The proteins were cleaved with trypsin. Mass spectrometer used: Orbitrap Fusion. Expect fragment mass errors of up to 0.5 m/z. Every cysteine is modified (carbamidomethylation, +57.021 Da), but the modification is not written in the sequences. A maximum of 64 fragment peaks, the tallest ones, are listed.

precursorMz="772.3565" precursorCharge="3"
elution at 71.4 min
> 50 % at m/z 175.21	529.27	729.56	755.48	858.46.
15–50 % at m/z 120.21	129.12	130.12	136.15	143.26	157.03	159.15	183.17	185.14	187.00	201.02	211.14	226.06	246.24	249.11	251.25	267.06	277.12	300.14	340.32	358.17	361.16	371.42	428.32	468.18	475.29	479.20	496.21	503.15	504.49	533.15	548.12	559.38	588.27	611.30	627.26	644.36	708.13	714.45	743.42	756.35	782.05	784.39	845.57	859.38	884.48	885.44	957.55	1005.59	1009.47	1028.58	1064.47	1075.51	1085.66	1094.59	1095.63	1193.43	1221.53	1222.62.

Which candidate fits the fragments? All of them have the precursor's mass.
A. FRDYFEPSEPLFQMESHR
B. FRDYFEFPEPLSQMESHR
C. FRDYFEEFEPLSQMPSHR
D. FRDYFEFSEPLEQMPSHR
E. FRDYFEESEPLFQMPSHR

Answer: D
Matched ions (b and y): 5 for A, 6 for B, 8 for C, 15 for D and 8 for E.

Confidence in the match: 0.99
Annotated peaks: 120.21 = F immonium, 136.15 = Y immonium, 157.03 = y1-H2O or y2^2+, 175.21 = y1, 496.21 = y4, 548.12 = y9^2+, 611.30 = b9^2+, 627.26 = y5, 729.56 = y12^2+ or b5, 755.48 = y6, 756.35 = y6 isotope, 858.46 = b6, 859.38 = b6 isotope, 884.48 = y7, 1005.59 = b7, 1075.51 = b8-NH3 or y17-H2O^2+, 1094.59 = y9, 1095.63 = y9 isotope, 1221.53 = b9